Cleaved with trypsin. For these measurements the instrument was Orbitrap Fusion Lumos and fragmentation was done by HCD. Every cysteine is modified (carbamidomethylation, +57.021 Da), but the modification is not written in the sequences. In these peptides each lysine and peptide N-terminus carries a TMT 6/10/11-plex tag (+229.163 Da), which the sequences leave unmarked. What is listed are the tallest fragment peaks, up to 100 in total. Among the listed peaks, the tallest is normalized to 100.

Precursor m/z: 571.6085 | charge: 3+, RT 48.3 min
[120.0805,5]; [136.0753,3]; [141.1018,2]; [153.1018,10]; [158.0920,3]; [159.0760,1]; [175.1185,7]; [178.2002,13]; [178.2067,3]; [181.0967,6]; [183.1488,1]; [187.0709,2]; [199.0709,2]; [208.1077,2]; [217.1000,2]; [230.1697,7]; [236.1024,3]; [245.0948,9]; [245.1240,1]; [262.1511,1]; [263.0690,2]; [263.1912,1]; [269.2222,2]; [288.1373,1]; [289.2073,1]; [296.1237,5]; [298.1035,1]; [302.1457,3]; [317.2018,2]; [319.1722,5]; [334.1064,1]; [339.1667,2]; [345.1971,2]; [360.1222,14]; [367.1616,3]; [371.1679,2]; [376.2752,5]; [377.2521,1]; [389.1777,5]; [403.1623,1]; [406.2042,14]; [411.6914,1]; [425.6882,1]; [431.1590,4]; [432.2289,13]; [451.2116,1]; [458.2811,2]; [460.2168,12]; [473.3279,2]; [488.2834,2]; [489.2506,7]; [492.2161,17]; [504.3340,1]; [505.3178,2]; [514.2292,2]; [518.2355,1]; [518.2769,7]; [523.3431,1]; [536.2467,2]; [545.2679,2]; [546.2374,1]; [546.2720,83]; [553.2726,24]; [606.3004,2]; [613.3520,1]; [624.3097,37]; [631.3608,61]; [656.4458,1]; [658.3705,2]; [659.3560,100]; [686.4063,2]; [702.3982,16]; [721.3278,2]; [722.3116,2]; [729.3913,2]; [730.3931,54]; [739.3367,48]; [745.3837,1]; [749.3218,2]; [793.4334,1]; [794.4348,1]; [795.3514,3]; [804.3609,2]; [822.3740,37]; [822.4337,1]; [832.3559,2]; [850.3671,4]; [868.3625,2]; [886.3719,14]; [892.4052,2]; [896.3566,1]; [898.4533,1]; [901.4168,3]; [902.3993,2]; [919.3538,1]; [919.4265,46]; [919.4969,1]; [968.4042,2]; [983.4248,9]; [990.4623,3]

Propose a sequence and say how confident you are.
SDGGLAPM[Oxidation]DAFSGSR, probability 0.99

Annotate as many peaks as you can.
175.12	y1
262.15	y2
319.17	y3
406.20	y4
553.27	y5
624.31	y6
739.34	y7
886.37	y8
983.42	y9
492.22	y9++
317.20	b1
432.23	b2
489.25	b3
546.27	b4
659.36	b5
730.39	b6
158.09	y1-NH3
245.12	y2-NH3
302.15	y3-NH3
389.18	y4-NH3
536.25	y5-NH3
606.30	y6-H2O
721.33	y7-H2O
722.31	y7-NH3
822.37	y8-CH4SO
868.36	y8-H2O
919.43	y9-CH4SO
460.22	y9-CH4SO++
990.46	y10-CH4SO
289.21	a1
518.28	a4
631.36	a5
702.40	a6
159.08	internal DA-CO
187.07	internal DA
217.10	internal PM[Oxidation]-CO
245.09	internal PM[Oxidation]
263.07	internal M[Oxidation]D
334.11	internal M[Oxidation]DA
360.12	internal PM[Oxidation]D
431.16	internal APM[Oxidation]D
120.08	F immonium
230.17	whole tag

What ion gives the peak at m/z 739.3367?
Assignment for m/z 739.3367: y7, i.e. the last 7 residues (DAFSGSR), charge 1+.

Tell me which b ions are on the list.
b1, b2, b3, b4, b5 and b6.

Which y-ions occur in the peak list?
y1, y2, y3, y4, y5, y6, y7, y8 and y9.

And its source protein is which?
5-oxoprolinase (Oplah, Q8K010), residues 270 to 284.